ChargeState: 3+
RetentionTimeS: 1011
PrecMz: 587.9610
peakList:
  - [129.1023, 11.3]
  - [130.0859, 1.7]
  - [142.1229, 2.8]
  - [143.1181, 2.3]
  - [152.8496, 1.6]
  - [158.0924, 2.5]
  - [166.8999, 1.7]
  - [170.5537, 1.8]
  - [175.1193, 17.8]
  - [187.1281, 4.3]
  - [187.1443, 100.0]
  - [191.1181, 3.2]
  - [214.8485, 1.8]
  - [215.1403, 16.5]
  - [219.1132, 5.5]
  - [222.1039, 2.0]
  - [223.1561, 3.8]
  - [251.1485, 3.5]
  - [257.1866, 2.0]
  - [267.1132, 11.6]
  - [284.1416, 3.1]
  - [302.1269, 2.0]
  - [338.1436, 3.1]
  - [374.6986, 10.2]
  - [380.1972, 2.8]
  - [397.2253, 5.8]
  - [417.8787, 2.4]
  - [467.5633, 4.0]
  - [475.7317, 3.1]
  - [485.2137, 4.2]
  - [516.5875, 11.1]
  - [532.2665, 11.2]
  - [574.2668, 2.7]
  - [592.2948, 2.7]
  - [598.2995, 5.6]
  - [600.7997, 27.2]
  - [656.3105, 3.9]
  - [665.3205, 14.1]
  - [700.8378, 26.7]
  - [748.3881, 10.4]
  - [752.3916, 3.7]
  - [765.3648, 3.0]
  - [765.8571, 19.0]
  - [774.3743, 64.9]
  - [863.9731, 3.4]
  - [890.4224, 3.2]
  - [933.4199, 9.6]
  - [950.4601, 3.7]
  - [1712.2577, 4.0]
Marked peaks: {"175.1193": "y1 +R", "748.3881": "y5", "374.6986": "y5^2", "950.4601": "y7 +SD", "475.7317": "y7^2", "532.2665": "y8^2 +I", "600.7997": "y9^2 +H", "665.3205": "y10^2 +E", "700.8378": "y11^2 +A", "467.5633": "y11^3", "774.3743": "y12^2 +F", "516.5875": "y12^3", "215.1403": "b2 +TI", "158.0924": "y1-NH3", "933.4199": "y7-NH3", "592.2948": "y9-NH3^2", "656.3105": "y10-H2O^2", "765.3648": "y12-H2O^2", "765.8571": "y12-NH3^2", "187.1443": "a2", "191.1181": "internal FA-CO", "219.1132": "internal FA", "223.1561": "internal HI-CO", "251.1485": "internal HI", "338.1436": "internal AEH", "485.2137": "internal FAEH"}
Candidates:
1) TIFAEHISDEC(cam)KRR: likely
2) TIFAEHLSDEC(cam)KRR: unlikely
These differ only by I and L, which have the same mass.
Measured neutral mass: 1760.861 Da

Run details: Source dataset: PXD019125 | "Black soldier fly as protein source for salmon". Source organism: Salmo salar. The sample: material: skin mucus; time: 7 weeks of feeding. Digested with trypsin. Fragment spectra were generated by HCD and measured on Q Exactive.